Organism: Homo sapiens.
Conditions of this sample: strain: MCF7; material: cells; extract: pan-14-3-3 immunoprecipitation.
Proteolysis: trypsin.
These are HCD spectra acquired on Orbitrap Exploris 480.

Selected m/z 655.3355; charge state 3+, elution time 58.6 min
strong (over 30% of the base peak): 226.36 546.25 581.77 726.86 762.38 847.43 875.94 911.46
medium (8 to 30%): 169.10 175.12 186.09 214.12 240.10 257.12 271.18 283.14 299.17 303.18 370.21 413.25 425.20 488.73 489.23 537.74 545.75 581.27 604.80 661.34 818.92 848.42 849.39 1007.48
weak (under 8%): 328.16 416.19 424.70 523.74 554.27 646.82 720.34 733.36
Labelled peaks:
mz,ion
175.12,y1 +R
733.36,y6
554.27,y9++ +SMR
604.80,y10++ +T
661.34,y11++ +L
726.86,y12++ +M
762.38,y13++ +A
818.92,y14++ +L
847.43,y15++ +G
875.94,y16++ +G
911.46,y17++ +A
214.12,b3 +AAA
328.16,b5 +GG
186.09,internal AGG
257.12,internal AAGG
299.17,internal AGGL
Sequence: AAAGGLAMLTSMRPTLC[Carbamidomethyl]SR
Match probability: 0.99
Elemental formula: C80H142N26O25S3
Matched intensity: 58%
Bond coverage: 11 of 18
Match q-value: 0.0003
Organism: Homo sapiens
Observed mass: 1962.985 Da
Order not shown by the fragments: S11-R13, P14-S18